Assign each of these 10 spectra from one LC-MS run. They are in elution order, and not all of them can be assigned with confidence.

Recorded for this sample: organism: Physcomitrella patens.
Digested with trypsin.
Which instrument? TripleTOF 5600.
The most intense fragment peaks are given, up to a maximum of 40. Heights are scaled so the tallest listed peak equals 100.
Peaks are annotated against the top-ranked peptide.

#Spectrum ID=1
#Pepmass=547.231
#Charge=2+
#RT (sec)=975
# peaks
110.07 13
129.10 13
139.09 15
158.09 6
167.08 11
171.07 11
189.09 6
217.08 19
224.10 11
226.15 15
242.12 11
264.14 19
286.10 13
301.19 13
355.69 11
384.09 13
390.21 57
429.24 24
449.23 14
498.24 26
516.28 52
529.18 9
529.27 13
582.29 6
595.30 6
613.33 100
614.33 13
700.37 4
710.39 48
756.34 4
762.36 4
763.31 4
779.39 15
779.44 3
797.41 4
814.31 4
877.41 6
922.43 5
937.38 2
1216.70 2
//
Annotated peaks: {"301.19": "y3 +GPK", "429.24": "y5 +GA", "516.28": "y6 +S", "613.33": "y7 +P", "710.39": "y8 +P", "217.08": "b2 +TD", "129.10": "y1-H2O", "226.15": "y2-H2O", "390.21": "y9-H3PO4^2", "189.09": "a2", "498.24": "prec-H3PO4^2", "224.10": "internal PSG-H2O", "242.12": "internal PSG"}
Plausible peptides:
#1 TDS[Phospho]PPSGAGPK 98%

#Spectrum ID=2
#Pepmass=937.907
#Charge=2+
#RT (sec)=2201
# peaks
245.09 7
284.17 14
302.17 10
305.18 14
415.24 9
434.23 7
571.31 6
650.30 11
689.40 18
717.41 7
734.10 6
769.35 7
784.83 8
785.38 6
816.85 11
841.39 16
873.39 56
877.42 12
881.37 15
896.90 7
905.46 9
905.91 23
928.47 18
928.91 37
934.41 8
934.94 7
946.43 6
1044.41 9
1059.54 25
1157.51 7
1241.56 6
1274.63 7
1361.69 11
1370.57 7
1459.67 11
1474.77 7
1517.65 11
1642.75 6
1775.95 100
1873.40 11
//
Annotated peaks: {"689.40": "y6", "905.46": "y8 +TD", "1370.57": "y10 +GC[Glutathione]", "1517.65": "y11 +F", "881.37": "y13^2 +PM[Oxidation]", "905.91": "prec-CH4SO^2", "928.91": "prec-H2O^2"}
Plausible peptides:
#1 LPM[Oxidation]FGC[Glutathione]TDSSQVLR 40%
#2 something else 60%

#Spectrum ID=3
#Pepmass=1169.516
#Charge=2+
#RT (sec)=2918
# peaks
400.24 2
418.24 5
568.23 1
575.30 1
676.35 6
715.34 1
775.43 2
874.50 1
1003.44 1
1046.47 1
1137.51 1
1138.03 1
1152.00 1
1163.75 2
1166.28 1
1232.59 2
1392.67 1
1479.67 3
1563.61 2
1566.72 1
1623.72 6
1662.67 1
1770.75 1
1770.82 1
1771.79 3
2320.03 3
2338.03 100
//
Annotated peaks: {"575.30": "y5", "676.35": "y6 +T", "775.43": "y7 +V", "874.50": "y8 +V", "1232.59": "y11 +NED", "1479.67": "y13 +SC[Carbamidomethyl]", "1566.72": "y14 +S", "1623.72": "y15 +G", "1563.61": "b14", "1662.67": "b15 +V", "1137.51": "prec-CH4SO^2", "2338.03": "prec"}
Plausible peptides:
#1 VFSSM[Oxidation]FGSSC[Carbamidomethyl]NEDVVTEQ[Deamidated]VAK 85%
#2 something else 15%

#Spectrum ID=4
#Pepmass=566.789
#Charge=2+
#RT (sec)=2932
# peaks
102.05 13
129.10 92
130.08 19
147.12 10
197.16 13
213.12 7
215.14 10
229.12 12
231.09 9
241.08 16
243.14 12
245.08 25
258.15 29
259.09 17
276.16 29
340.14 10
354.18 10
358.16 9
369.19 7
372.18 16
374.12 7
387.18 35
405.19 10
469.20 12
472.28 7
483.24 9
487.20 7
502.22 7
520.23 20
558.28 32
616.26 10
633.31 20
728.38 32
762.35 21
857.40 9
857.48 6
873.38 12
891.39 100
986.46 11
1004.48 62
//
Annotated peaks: {"147.12": "y1 +K", "276.16": "y2 +E", "405.19": "y3 +E", "520.23": "y4 +D", "633.31": "y5 +I", "762.35": "y6 +E", "891.39": "y7 +E", "1004.48": "y8 +I", "728.38": "b6", "986.46": "b8 +EE", "129.10": "y1-H2O", "130.08": "y1-NH3", "258.15": "y2-H2O", "387.18": "y3-H2O", "502.22": "y4-H2O", "873.38": "y7-H2O", "483.24": "b4-NH3", "558.28": "prec-NH3^2", "229.12": "internal ID", "245.08": "internal DE", "259.09": "internal EE", "372.18": "internal IEE", "374.12": "internal DEE", "487.20": "internal EEID", "102.05": "immonium E"}
Plausible peptides:
#1 KIEEIDEEK 99%

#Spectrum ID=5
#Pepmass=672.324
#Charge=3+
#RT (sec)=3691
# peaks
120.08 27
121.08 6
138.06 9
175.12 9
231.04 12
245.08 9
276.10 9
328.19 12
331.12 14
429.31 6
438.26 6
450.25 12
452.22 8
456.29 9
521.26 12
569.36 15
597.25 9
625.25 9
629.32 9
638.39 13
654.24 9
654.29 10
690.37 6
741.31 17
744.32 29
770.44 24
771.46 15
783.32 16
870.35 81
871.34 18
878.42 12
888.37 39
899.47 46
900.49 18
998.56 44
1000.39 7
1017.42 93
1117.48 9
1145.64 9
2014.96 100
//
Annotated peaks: {"175.12": "y1 +R", "783.32": "y4 +SC[Glutathione]L", "870.35": "y5 +S", "1017.42": "y6 +F", "456.29": "b4", "569.36": "b5 +I", "770.44": "b7 +SN", "899.47": "b8 +E", "450.25": "b8^2", "998.56": "b9 +V", "1145.64": "b10 +F", "1000.39": "y6-NH3", "638.39": "b6-H2O", "2014.96": "prec", "120.08": "immonium F"}
Plausible peptides:
#1 KLDVISNEVFSSC[Glutathione]LR 85%
#2 something else 15%

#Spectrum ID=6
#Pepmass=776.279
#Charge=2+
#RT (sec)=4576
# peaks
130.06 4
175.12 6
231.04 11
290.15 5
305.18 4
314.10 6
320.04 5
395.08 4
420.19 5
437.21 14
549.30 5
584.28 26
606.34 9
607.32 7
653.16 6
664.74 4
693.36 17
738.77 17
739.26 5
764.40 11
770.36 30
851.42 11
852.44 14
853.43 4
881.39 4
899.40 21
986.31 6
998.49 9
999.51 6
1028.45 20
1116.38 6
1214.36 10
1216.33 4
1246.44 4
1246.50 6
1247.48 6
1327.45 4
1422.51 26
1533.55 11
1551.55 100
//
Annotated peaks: {"175.12": "y1 +R", "290.15": "y2 +D", "437.21": "y3 +F", "584.28": "y4 +F", "770.36": "y5 +W", "899.40": "y6 +E", "1028.45": "y7 +E", "653.16": "b3 +DC[Glutathione]E", "420.19": "y3-NH3", "881.39": "y6-H2O", "1551.55": "prec"}
Plausible peptides:
#1 DC[Glutathione]EEWFFDR 90%

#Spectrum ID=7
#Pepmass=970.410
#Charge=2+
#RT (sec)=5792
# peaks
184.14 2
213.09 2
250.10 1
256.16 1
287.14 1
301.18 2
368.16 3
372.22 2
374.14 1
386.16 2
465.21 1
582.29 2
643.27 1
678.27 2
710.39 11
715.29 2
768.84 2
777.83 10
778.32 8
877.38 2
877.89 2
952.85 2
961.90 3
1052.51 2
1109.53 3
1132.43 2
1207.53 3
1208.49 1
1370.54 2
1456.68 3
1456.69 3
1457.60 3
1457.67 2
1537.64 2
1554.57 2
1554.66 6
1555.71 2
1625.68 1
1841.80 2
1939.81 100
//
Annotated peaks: {"301.18": "y3 +GPK", "372.22": "y4 +A", "710.39": "y8", "877.38": "y9 +S[Phospho]", "1370.54": "y14", "1457.60": "y15 +S", "1554.66": "y16 +P", "777.83": "y16^2", "1625.68": "y17 +A", "386.16": "b5", "1052.51": "y12-H3PO4", "1109.53": "y13-H3PO4", "1456.68": "y16-H3PO4", "1537.64": "y16-NH3", "368.16": "b5-H2O", "465.21": "b6-H2O", "961.90": "prec-NH3^2", "1939.81": "prec"}
Plausible peptides:
#1 GEGAAPSYGGTDS[Phospho]PPSGAGPK 95%

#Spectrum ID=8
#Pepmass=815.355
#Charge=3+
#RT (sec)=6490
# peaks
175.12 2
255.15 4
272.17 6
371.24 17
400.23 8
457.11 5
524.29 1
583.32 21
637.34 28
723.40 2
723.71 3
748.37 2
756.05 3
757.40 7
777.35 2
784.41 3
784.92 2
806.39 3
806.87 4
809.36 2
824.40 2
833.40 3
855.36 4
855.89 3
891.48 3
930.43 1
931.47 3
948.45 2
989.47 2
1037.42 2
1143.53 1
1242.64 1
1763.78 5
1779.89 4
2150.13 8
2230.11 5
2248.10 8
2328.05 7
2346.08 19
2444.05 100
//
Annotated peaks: {"175.12": "y1 +R", "272.17": "y2 +P", "371.24": "y3 +V", "583.32": "y5 +PD", "855.36": "y15^2", "400.23": "b4", "1037.42": "b19^2", "255.15": "y2-NH3", "891.48": "y8-H3PO4", "524.29": "y9-H3PO4^2", "806.39": "y15-H3PO4^2", "637.34": "b7-H3PO4", "1763.78": "b17-H3PO4", "809.36": "prec-H2O^3", "2444.05": "prec"}
Plausible peptides:
#1 VGSRPGT[Phospho]PGGVSS[Phospho]RPQT[Phospho]PDVPR 50%
#2 VGSRPGT[Phospho]PGGVS[Phospho]SRPQT[Phospho]PDVPR 35%
#3 something else 15%

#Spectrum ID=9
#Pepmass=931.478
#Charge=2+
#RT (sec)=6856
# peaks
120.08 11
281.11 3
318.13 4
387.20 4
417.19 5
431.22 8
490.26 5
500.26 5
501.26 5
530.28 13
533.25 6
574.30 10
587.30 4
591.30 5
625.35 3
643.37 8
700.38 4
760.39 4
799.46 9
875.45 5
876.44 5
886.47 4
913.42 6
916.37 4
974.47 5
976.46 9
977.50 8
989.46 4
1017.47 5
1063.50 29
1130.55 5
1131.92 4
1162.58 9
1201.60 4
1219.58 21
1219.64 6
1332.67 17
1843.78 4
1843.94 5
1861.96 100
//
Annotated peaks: {"574.30": "y5", "760.39": "y7 +SV", "976.46": "y9 +TD", "1063.50": "y10 +S", "1162.58": "y11 +V", "1219.58": "y12 +G", "1332.67": "y13 +I", "431.22": "b4", "530.28": "b5 +V", "643.37": "b6 +I", "700.38": "b7 +G", "799.46": "b8 +V", "886.47": "b9 +S", "1201.60": "y12-H2O", "625.35": "b6-H2O", "318.13": "internal STE", "417.19": "internal STEV", "120.08": "immonium F"}
Plausible peptides:
#1 LSTEVIGVSTDSVFSHLA 90%

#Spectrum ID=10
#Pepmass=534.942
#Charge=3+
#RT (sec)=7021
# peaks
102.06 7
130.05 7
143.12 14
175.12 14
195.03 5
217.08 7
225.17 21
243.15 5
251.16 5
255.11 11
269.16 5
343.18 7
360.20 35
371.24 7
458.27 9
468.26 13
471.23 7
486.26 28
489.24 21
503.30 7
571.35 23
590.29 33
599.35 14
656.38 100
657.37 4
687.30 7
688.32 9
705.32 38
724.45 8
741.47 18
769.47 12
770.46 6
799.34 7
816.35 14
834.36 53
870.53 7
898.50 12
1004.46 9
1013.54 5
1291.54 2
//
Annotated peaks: {"175.12": "y1 +R", "360.20": "y3 +AN", "489.24": "y4 +E", "590.29": "y5 +T", "705.32": "y6 +N[Deamidated]", "834.36": "y7 +E", "1004.46": "y9 +GL", "486.26": "b4", "599.35": "b5 +I", "656.38": "b6 +G", "769.47": "b7 +L", "898.50": "b8 +E", "1013.54": "b9 +N[Deamidated]", "343.18": "y3-NH3", "471.23": "y4-H2O", "687.30": "y6-H2O", "816.35": "y7-H2O", "468.26": "b4-H2O", "371.24": "a3", "458.27": "a4", "741.47": "a7", "102.06": "immonium E"}
Plausible peptides:
#1 RLESIGLEN[Deamidated]TEANR 99%